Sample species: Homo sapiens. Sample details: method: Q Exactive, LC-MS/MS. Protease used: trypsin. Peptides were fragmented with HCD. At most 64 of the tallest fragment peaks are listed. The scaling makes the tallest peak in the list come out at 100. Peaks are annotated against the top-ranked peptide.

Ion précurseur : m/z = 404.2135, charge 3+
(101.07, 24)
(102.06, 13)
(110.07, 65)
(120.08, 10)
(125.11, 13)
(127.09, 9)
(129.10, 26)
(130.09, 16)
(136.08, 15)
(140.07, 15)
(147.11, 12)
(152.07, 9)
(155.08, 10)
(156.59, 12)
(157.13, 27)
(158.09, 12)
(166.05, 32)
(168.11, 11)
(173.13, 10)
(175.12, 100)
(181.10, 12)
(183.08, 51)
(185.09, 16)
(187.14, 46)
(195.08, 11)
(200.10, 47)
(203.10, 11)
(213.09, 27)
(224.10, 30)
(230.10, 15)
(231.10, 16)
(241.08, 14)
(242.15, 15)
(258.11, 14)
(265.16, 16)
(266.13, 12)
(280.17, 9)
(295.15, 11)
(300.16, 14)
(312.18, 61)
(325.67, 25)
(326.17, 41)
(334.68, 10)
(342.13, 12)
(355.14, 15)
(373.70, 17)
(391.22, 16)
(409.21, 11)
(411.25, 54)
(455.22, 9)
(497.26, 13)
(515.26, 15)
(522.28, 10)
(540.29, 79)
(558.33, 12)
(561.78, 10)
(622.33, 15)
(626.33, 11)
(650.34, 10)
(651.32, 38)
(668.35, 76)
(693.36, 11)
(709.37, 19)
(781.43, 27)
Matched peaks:
| m/z | ion |
|---|---|
| 175.12 | y1 +R |
| 312.18 | y2 +H |
| 156.59 | y2^2+ |
| 411.25 | y3 +V |
| 540.29 | y4 +E |
| 668.35 | y5 +Q |
| 334.68 | y5^2+ |
| 781.43 | y6 +L |
| 391.22 | y6^2+ |
| 200.10 | b2 +AQ |
| 158.09 | y1-NH3 |
| 295.15 | y2-NH3 |
| 522.28 | y4-H2O |
| 650.34 | y5-H2O |
| 651.32 | y5-NH3 |
| 325.67 | y5-H2O^2+ |
| 326.17 | y5-NH3^2+ |
| 497.26 | y8-H2O^2+ |
| 561.78 | y9-NH3^2+ |
| 183.08 | b2-NH3 |
| 203.10 | internal-ET-CO |
| 213.09 | internal-ET-H2O |
| 231.10 | internal-ET |
| 242.15 | internal-LQ |
| 101.07 | immonium Q |
| 102.06 | immonium E |
| 110.07 | immonium H |
Ranking:
- AQETLQEVHR (near certain)
Mass error: +7.0 ppm | Share of listed intensity explained: 60% | Bonds covered: 7 of 9 | Measured neutral mass: 1209.619 Da